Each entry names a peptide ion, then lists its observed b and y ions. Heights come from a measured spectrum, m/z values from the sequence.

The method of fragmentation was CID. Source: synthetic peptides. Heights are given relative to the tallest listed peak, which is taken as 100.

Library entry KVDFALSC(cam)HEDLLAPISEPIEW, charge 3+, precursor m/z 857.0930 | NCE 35
x=281.155 y=1 "b5(2+)"
x=334.140 y=3 "y2"
x=337.697 y=1 "b6(2+)"
x=343.198 y=1 "b3"
x=381.213 y=1 "b7(2+)"
x=447.224 y=1 "y3"
x=490.266 y=1 "b4"
x=529.758 y=1 "b9(2+)"
x=544.277 y=18 "y4"
x=561.303 y=1 "b5"
x=594.279 y=1 "b10(2+)"
x=651.793 y=1 "b11(2+)"
x=673.319 y=2 "y5"
x=674.387 y=2 "b6"
x=708.335 y=6 "b12(2+)"
x=760.351 y=5 "y6"
x=761.419 y=3 "b7"
x=764.877 y=31 "b13(2+)"
x=800.395 y=100 "b14(2+)"
x=824.914 y=1 "y14(2+)"
x=848.922 y=1 "b15(2+)"
x=873.435 y=1 "y7"
x=905.464 y=24 "b16(2+)"
x=921.450 y=1 "b8"
x=948.446 y=1 "y16(2+)"
x=948.980 y=10 "b17(2+)"
x=970.488 y=36 "y8"
x=1004.988 y=12 "y17(2+)"
x=1013.501 y=73 "b18(2+)"
x=1040.506 y=1 "y18(2+)"
x=1041.525 y=10 "y9"
x=1058.509 y=1 "b9"
x=1062.027 y=1 "b19(2+)"
x=1118.570 y=43 "b20(2+)"
x=1154.609 y=1 "y10"
x=1171.554 y=1 "y20(2+)"
x=1183.091 y=61 "b21(2+)"
x=1187.551 y=1 "b10"
x=1221.088 y=1 "y21(2+)"
x=1267.693 y=1 "y11"
x=1302.578 y=1 "b11"
x=1382.720 y=1 "y12"
x=1415.662 y=1 "b12"
x=1511.763 y=1 "y13"
x=1528.746 y=1 "b13"
x=1599.784 y=2 "b14"
x=1809.920 y=1 "b16"
x=1895.884 y=1 "y16"

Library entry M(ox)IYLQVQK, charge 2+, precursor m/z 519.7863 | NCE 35
x=147.113 y=1 "y1"
x=251.653 y=1 "y4(2+)"
x=261.127 y=34 "b2"
x=275.171 y=9 "y2"
x=308.195 y=1 "y5(2+)"
x=374.240 y=16 "y3"
x=389.727 y=4 "y6(2+)"
x=424.190 y=27 "b3"
x=446.269 y=1 "y7(2+)"
x=502.298 y=44 "y4"
x=537.274 y=8 "b4"
x=615.382 y=36 "y5"
x=665.333 y=8 "b5"
x=764.401 y=16 "b6"
x=778.446 y=100 "y6"
x=891.530 y=4 "y7"
x=892.460 y=14 "b7"

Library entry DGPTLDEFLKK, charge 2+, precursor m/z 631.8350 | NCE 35
x=270.108 y=1 "b3"
x=275.208 y=4 "y2"
x=371.156 y=2 "b4"
x=388.292 y=2 "y3"
x=390.219 y=1 "y6(2+)"
x=484.240 y=4 "b5"
x=497.284 y=1 "y8(2+)"
x=535.360 y=6 "y4"
x=545.811 y=48 "y9(2+)"
x=574.322 y=100 "y10(2+)"
x=599.267 y=9 "b6"
x=664.403 y=18 "y5"
x=728.310 y=1 "b7"
x=779.430 y=24 "y6"
x=875.378 y=3 "b8"
x=892.514 y=11 "y7"
x=988.462 y=5 "b9"
x=993.562 y=4 "y8"
x=1090.614 y=1 "y9"
x=1116.557 y=4 "b10"
x=1147.636 y=1 "y10"

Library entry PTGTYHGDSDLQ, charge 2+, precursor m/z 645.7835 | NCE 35
x=199.108 y=2 "b2"
x=256.129 y=1 "b3"
x=260.160 y=12 "y2"
x=329.153 y=1 "b6(2+)"
x=357.177 y=3 "b4"
x=375.187 y=1 "y3"
x=415.177 y=1 "b8(2+)"
x=458.693 y=2 "b9(2+)"
x=462.219 y=5 "y4"
x=467.699 y=1 "y8(2+)"
x=516.207 y=37 "b10(2+)"
x=520.240 y=4 "b5"
x=546.733 y=1 "y10(2+)"
x=572.749 y=21 "b11(2+)"
x=577.246 y=1 "y5"
x=597.257 y=2 "y11(2+)"
x=634.268 y=13 "y6"
x=657.299 y=20 "b6"
x=714.321 y=4 "b7"
x=771.327 y=17 "y7"
x=829.348 y=18 "b8"
x=916.380 y=7 "b9"
x=934.390 y=6 "y8"
x=1031.406 y=36 "b10"
x=1035.438 y=2 "y9"
x=1092.459 y=18 "y10"
x=1144.491 y=100 "b11"
x=1193.507 y=5 "y11"

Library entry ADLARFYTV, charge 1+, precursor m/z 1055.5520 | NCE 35
x=300.155 y=1 "b3"
x=371.193 y=1 "b4"
x=382.197 y=1 "y3"
x=527.294 y=3 "b5"
x=529.266 y=1 "y4"
x=674.362 y=1 "b6"
x=685.367 y=1 "y5"
x=756.404 y=1 "y6"
x=837.425 y=1 "b7"
x=869.488 y=100 "y7"
x=938.473 y=2 "b8"
x=984.515 y=1 "y8"

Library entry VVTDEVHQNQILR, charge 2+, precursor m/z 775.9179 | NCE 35
x=288.203 y=6 "y2"
x=300.192 y=2 "b3"
x=386.227 y=1 "y6(2+)"
x=390.698 y=1 "b7(2+)"
x=401.287 y=7 "y3"
x=415.219 y=3 "b4"
x=454.727 y=9 "b8(2+)"
x=454.757 y=9 "y7(2+)"
x=504.291 y=4 "y8(2+)"
x=529.346 y=7 "y4"
x=544.261 y=13 "b5"
x=568.812 y=9 "y9(2+)"
x=575.778 y=2 "b10(2+)"
x=626.326 y=11 "y10(2+)"
x=632.320 y=1 "b11(2+)"
x=643.330 y=32 "b6"
x=643.389 y=32 "y5"
x=676.849 y=61 "y11(2+)"
x=726.384 y=10 "y12(2+)"
x=771.447 y=3 "y6"
x=780.389 y=2 "b7"
x=908.447 y=100 "b8"
x=908.506 y=100 "y7"
x=1007.574 y=23 "y8"
x=1022.490 y=5 "b9"
x=1136.617 y=8 "y9"
x=1150.549 y=5 "b10"
x=1251.644 y=7 "y10"
x=1263.633 y=8 "b11"
x=1352.692 y=10 "y11"
x=1376.717 y=10 "b12"

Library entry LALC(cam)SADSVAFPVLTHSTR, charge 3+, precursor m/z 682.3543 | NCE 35
x=250.632 y=1 "y4(2+)"
x=276.167 y=1 "y2"
x=298.213 y=6 "b3"
x=301.156 y=1 "y5(2+)"
x=357.698 y=1 "y6(2+)"
x=363.199 y=1 "y3"
x=407.233 y=1 "y7(2+)"
x=455.759 y=9 "y8(2+)"
x=458.243 y=6 "b4"
x=500.258 y=3 "y4"
x=529.293 y=10 "y9(2+)"
x=545.275 y=2 "b5"
x=564.812 y=12 "y10(2+)"
x=601.305 y=4 "y5"
x=614.346 y=2 "y11(2+)"
x=657.862 y=14 "y12(2+)"
x=714.389 y=4 "y6"
x=715.375 y=23 "y13(2+)"
x=731.339 y=3 "b7"
x=750.894 y=29 "y14(2+)"
x=794.410 y=92 "y15(2+)"
x=813.458 y=2 "y7"
x=818.371 y=1 "b8"
x=841.932 y=1 "b16(2+)"
x=874.425 y=100 "y16(2+)"
x=885.448 y=2 "b17(2+)"
x=910.510 y=17 "y8"
x=917.440 y=5 "b9"
x=930.967 y=63 "y17(2+)"
x=935.972 y=1 "b18(2+)"
x=966.486 y=12 "y18(2+)"
x=988.477 y=4 "b10"
x=1057.579 y=4 "y9"
x=1128.616 y=2 "y10"
x=1135.545 y=2 "b11"
x=1227.684 y=1 "y11"
x=1314.716 y=1 "y12"
x=1331.666 y=1 "b13"
x=1545.798 y=1 "b15"

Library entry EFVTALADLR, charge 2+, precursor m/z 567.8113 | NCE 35
x=175.119 y=2 "y1"
x=277.118 y=10 "b2"
x=288.203 y=21 "y2"
x=376.187 y=9 "b3"
x=380.222 y=4 "y7(2+)"
x=403.230 y=46 "y3"
x=429.756 y=8 "y8(2+)"
x=474.267 y=100 "y4"
x=477.234 y=4 "b4"
x=503.290 y=1 "y9(2+)"
x=548.271 y=11 "b5"
x=587.351 y=71 "y5"
x=658.388 y=30 "y6"
x=661.356 y=12 "b6"
x=732.393 y=8 "b7"
x=759.436 y=49 "y7"
x=847.420 y=8 "b8"
x=858.504 y=20 "y8"
x=960.504 y=3 "b9"
x=1005.573 y=1 "y9"

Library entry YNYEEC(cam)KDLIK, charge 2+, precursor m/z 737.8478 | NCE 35
x=260.197 y=4 "y2"
x=278.114 y=25 "b2"
x=373.281 y=20 "y3"
x=441.177 y=12 "b3"
x=453.242 y=2 "y7(2+)"
x=488.308 y=16 "y4"
x=517.763 y=1 "y8(2+)"
x=551.711 y=3 "b8(2+)"
x=570.219 y=6 "b4"
x=599.295 y=100 "y9(2+)"
x=608.253 y=4 "b9(2+)"
x=616.403 y=8 "y5"
x=656.316 y=40 "y10(2+)"
x=664.795 y=4 "b10(2+)"
x=699.262 y=8 "b5"
x=776.433 y=34 "y6"
x=859.293 y=6 "b6"
x=905.476 y=54 "y7"
x=987.388 y=7 "b7"
x=1034.519 y=58 "y8"
x=1102.415 y=45 "b8"
x=1197.582 y=49 "y9"
x=1215.499 y=37 "b9"
x=1311.625 y=7 "y10"
x=1328.583 y=52 "b10"

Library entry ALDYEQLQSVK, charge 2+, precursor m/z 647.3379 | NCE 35
x=185.128 y=5 "b2"
x=246.181 y=7 "y2"
x=287.682 y=1 "y5(2+)"
x=300.155 y=28 "b3"
x=333.213 y=89 "y3"
x=416.232 y=1 "y7(2+)"
x=461.272 y=64 "y4"
x=463.219 y=15 "b4"
x=497.764 y=4 "y8(2+)"
x=555.277 y=38 "y9(2+)"
x=574.356 y=42 "y5"
x=592.261 y=35 "b5"
x=611.819 y=11 "y10(2+)"
x=702.414 y=65 "y6"
x=720.320 y=25 "b6"
x=831.457 y=66 "y7"
x=833.404 y=59 "b7"
x=961.463 y=90 "b8"
x=994.520 y=50 "y8"
x=1048.495 y=15 "b9"
x=1109.547 y=100 "y9"
x=1147.563 y=29 "b10"
x=1222.631 y=1 "y10"

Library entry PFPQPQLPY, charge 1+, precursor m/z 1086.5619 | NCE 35
x=342.181 y=1 "b3"
x=392.218 y=4 "y3"
x=470.240 y=12 "b4"
x=520.277 y=1 "y4"
x=567.293 y=2 "b5"
x=617.329 y=44 "y5"
x=695.351 y=7 "b6"
x=745.388 y=1 "y6"
x=808.435 y=100 "b7"
x=842.441 y=58 "y7"
x=905.488 y=6 "b8"
x=989.509 y=6 "y8"

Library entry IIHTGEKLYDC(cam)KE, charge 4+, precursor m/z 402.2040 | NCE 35
x=148.060 y=5 "y1"
x=182.621 y=1 "b3(2+)"
x=227.175 y=1 "b2"
x=233.145 y=1 "b4(2+)"
x=260.485 y=1 "b7(3+)"
x=276.110 y=1 "y4(2+)"
x=276.155 y=1 "y2"
x=319.157 y=1 "y7(3+)"
x=326.177 y=1 "b6(2+)"
x=352.534 y=2 "b9(3+)"
x=364.234 y=5 "b3"
x=390.877 y=29 "b10(3+)"
x=414.184 y=2 "y6(2+)"
x=414.861 y=5 "y10(3+)"
x=436.186 y=6 "y3"
x=446.766 y=1 "b8(2+)"
x=460.547 y=15 "y11(3+)"
x=465.282 y=16 "b4"
x=478.231 y=2 "y7(2+)"
x=486.919 y=65 "b12(3+)"
x=498.242 y=100 "y12(3+)"
x=522.303 y=1 "b5"
x=528.298 y=1 "b9(2+)"
x=542.753 y=1 "y8(2+)"
x=551.213 y=3 "y4"
x=571.263 y=6 "y9(2+)"
x=585.811 y=1 "b10(2+)"
x=621.787 y=11 "y10(2+)"
x=651.346 y=1 "b6"
x=665.827 y=1 "b11(2+)"
x=690.317 y=1 "y11(2+)"
x=714.276 y=1 "y5"
x=779.441 y=1 "b7"
x=827.360 y=1 "y6"
x=892.525 y=1 "b8"
x=955.455 y=1 "y7"

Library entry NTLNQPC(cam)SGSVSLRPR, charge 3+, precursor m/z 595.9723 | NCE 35
x=175.119 y=1 "y1"
x=214.640 y=1 "y3(2+)"
x=216.098 y=5 "b2"
x=271.182 y=1 "y4(2+)"
x=272.172 y=1 "y2"
x=329.182 y=7 "b3"
x=364.232 y=1 "y6(2+)"
x=407.748 y=1 "y7(2+)"
x=428.273 y=1 "y3"
x=436.259 y=1 "y8(2+)"
x=443.225 y=4 "b4"
x=541.357 y=3 "y4"
x=559.790 y=7 "y10(2+)"
x=571.283 y=10 "b5"
x=608.317 y=76 "y11(2+)"
x=668.336 y=1 "b6"
x=672.346 y=27 "y12(2+)"
x=727.457 y=1 "y6"
x=729.368 y=100 "y13(2+)"
x=785.910 y=53 "y14(2+)"
x=806.399 y=2 "b15(2+)"
x=814.489 y=1 "y7"
x=828.367 y=1 "b7"
x=836.433 y=2 "y15(2+)"
x=871.511 y=1 "y8"
x=915.399 y=1 "b8"
x=958.543 y=1 "y9"
x=972.420 y=1 "b9"
x=1059.452 y=1 "b10"
x=1215.626 y=1 "y11"

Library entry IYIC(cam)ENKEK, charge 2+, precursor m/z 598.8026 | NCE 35
x=276.155 y=6 "y2"
x=277.155 y=47 "b2"
x=324.172 y=1 "y5(2+)"
x=390.239 y=8 "b3"
x=404.187 y=10 "y6(2+)"
x=404.250 y=10 "y3"
x=460.729 y=88 "y7(2+)"
x=461.229 y=88 "b7(2+)"
x=518.293 y=14 "y4"
x=525.750 y=1 "b8(2+)"
x=542.261 y=78 "y8(2+)"
x=550.269 y=6 "b4"
x=647.336 y=17 "y5"
x=679.312 y=2 "b5"
x=793.355 y=2 "b6"
x=807.367 y=78 "y6"
x=920.451 y=100 "y7"
x=921.450 y=59 "b7"
x=1050.492 y=19 "b8"
x=1083.514 y=8 "y8"